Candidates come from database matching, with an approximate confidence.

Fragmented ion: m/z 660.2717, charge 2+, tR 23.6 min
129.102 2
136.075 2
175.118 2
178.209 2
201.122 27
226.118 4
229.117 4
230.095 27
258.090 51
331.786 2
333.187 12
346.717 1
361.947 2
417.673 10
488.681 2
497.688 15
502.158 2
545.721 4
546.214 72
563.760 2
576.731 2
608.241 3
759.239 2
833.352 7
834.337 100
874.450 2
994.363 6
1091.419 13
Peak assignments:
834.337,y7
546.214,y9^2
258.090,int(PC[Carbamidomethyl])
230.095,int(PC[Carbamidomethyl]-28)
201.122,a2
497.688,y8^2
1091.419,y9
333.187,y3
417.673,y7^2
994.363,y8
229.117,b2
608.241,y5
488.681,y8-18^2
759.239,int(PC[Carbamidomethyl]PEC[Carbamidomethyl]N[Deamidated])
502.158,int(PEC[Carbamidomethyl]N[Deamidated])
175.118,y1
Best match: DIPC[Carbamidomethyl]PEC[Carbamidomethyl]N[Deamidated]GTR [high]
PTMs: carbamidomethylation on C4, carbamidomethylation on C7 and deamidation on N8
Backbone bonds with an ion: 6 of 10
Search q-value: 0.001
Source protein: UvrABC system protein A (uvrA, A0QYW4)
Residues: 409-419
Organism: Mycolicibacterium smegmatis
Order taken from the database: D1-I2, P5-E6, C7-N8, G9-T10

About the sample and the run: The sample was prepared from Mycolicibacterium smegmatis. The sample: material: cells; genotype: CarD-FLAG; treatment: anhydrotetracycline induction; dose: 1 ng/mL anhydrotetracycline; time: exponential phase (6 h); medium: Middlebrook 7H9 with 0.2% glycerol and 0.05% Tween 80; extract: anti-FLAG immunoprecipitation eluate. Digest: trypsin. Note that the data were acquired on Orbitrap Fusion Lumos with HCD fragmentation.